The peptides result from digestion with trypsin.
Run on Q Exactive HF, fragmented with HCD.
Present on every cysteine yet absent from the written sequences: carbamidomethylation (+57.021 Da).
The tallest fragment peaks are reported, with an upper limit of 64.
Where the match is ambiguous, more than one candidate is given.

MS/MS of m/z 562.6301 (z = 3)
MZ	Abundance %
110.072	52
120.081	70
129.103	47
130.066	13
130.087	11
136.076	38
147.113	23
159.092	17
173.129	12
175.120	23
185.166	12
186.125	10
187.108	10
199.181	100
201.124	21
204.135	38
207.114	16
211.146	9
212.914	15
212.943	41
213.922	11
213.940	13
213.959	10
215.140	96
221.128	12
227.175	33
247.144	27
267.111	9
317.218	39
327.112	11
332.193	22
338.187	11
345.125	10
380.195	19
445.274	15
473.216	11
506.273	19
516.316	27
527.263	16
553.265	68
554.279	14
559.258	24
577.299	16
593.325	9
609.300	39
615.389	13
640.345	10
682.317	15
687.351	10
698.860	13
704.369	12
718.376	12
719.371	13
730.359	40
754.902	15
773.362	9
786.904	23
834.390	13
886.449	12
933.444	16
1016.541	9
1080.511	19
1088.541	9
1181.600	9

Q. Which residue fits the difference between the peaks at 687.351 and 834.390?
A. A difference of 147.039 is observed; it matches methionine (M) with oxidation, residue mass 147.035.

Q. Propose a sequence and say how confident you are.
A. ILLEHFVM[+15.9949]KPSCPV
Estimated probability: 0.99

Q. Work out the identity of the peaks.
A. imm(H) at 110.07; imm(F) at 120.08; a2 at 199.18; y2 at 215.14; b2 at 227.18; int PSC-H2O at 327.11; int PSC at 345.13; int LEH at 380.20; int KPSC at 473.22; int LEHF at 527.26; y5 at 559.26; y10-CH4SO^2+ at 577.30; y10^2+ at 609.30; y6 at 687.35; y12^2+ at 730.36; y13-CH4SO^2+ at 754.90; y13^2+ at 786.90; y7 at 834.39; y8 at 933.44; y9 at 1080.51

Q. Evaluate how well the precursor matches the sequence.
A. Calc. m/z 562.6300, error +0.2 ppm.

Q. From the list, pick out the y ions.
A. y2, y5, y6, y7, y8, y9, y10, y12 and y13.

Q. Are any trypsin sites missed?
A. Zero missed sites.

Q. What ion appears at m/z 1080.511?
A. Assignment for m/z 1080.511: y9, i.e. the last 9 residues (FVMKPSCPV), charge 1+.